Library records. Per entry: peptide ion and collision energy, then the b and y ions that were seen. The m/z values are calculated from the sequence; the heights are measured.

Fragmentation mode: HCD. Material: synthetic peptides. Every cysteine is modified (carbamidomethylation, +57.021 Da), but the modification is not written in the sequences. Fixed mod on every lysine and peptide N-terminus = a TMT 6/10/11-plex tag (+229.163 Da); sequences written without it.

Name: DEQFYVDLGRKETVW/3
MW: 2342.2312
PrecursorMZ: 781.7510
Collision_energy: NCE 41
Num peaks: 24
205.097 15 y1
304.166 5 y2
345.197 71 b1
474.240 49 b2
524.311 2 y6^2
552.822 4 y7^2
602.298 85 b3
609.364 100 y8^2
666.877 3 y9^2
716.411 3 y10^2
726.870 4 b10^2
749.367 75 b4
797.943 4 y11^2
871.477 5 y12^2
891.514 8 y5
912.430 32 b5
935.507 3 y13^2
1000.028 8 y14^2
1011.498 11 b6
1104.636 3 y7
1126.525 39 b7
1217.720 7 y8
1239.609 2 b8
1332.747 3 y9

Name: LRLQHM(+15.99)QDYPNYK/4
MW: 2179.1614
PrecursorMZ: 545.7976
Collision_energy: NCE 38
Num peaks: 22
270.173 2 y2^2
293.190 1 b5^3
342.202 4 b6^3
370.753 4 b4^2
375.721 18 y4^2
376.276 51 y1
384.888 10 b7^3
423.231 77 b8^3
439.282 31 b5^2
457.253 1 y5^2
499.355 1 b2
509.936 1 b10^3
512.800 14 b6^2
539.339 45 y2
576.829 8 b7^2
634.343 100 b8^2
653.382 33 y3
715.874 17 b9^2
740.498 3 b4
750.435 21 y4
821.422 3 b11^2
877.557 2 b5

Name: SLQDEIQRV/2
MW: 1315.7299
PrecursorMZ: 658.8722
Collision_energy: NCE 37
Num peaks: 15
274.187 7 y2
317.202 39 b1
402.246 4 y3
430.286 21 b2
515.330 25 y4
558.345 21 b3
600.333 25 b8^2
644.373 71 y5
673.372 100 b4
759.400 11 y6
802.414 93 b5
887.458 14 y7
915.498 29 b6
1000.542 11 y8
1043.557 14 b7

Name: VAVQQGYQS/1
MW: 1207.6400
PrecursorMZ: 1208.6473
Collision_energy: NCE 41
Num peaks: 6
329.239 72 b1
400.276 100 b2
499.344 37 b3
627.403 18 b4
755.461 5 b5
812.483 4 b6

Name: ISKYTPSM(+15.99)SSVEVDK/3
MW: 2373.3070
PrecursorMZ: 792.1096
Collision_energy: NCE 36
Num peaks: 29
343.254 28 b1
376.276 100 y1
394.276 13 b3^2
430.286 7 b2
475.807 29 b4^2
491.303 40 y2
526.331 74 b5^2
574.858 2 b6^2
590.371 44 y3
618.374 31 b7^2
662.337 3 y10^2
691.891 7 b8^2
719.414 54 y4
735.407 8 b9^2
778.923 9 b10^2
818.482 23 y5
828.458 5 b11^2
892.979 8 b12^2
905.514 25 y6
942.513 2 b13^2
950.608 13 b4
992.546 24 y7
1000.027 5 b14^2
1016.537 4 y14^2
1051.655 22 b5
1139.582 2 y8
1226.614 2 y9
1235.740 5 b7
1323.666 7 y10

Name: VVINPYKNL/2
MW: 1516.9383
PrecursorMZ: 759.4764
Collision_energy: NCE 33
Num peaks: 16
329.239 100 b1
428.307 91 b2
432.263 2 y5^2
489.285 2 y6^2
541.391 59 b3
603.403 17 y3
636.908 42 b7^2
655.434 65 b4
693.929 31 b8^2
752.487 4 b5
766.466 6 y4
863.519 68 y5
915.550 5 b6
977.562 39 y6
1090.646 26 y7
1189.714 29 y8

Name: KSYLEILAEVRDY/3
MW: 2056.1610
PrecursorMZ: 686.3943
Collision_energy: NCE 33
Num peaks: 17
294.218 6 b1^2
297.108 6 y2
337.734 6 b2^2
419.265 24 b3^2
475.807 33 b4^2
540.329 100 b5^2
552.278 47 y4
596.871 55 b6^2
653.413 52 b7^2
681.320 9 y5
688.931 22 b8^2
752.357 27 y6
753.453 44 b9^2
865.441 25 y7
978.525 17 y8
1079.650 7 b5
1107.568 14 y9

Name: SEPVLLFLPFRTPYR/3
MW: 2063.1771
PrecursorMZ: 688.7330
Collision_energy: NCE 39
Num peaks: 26
175.119 81 y1
317.202 14 b1
338.182 2 y2
346.696 3 y5^2
435.235 10 y3
446.245 54 b2
468.756 18 y7^2
525.298 8 y8^2
536.283 12 y4
543.298 12 b3
598.832 6 y9^2
642.366 79 b4
655.374 3 y10^2
711.916 7 y11^2
755.450 100 b5
761.451 4 y12^2
764.958 8 b11^2
809.977 49 y13^2
815.482 6 b12^2
868.534 54 b6
874.498 6 y14^2
936.505 16 y7
945.540 24 b14^2
1015.603 19 b7
1128.687 5 b8
1196.657 4 y9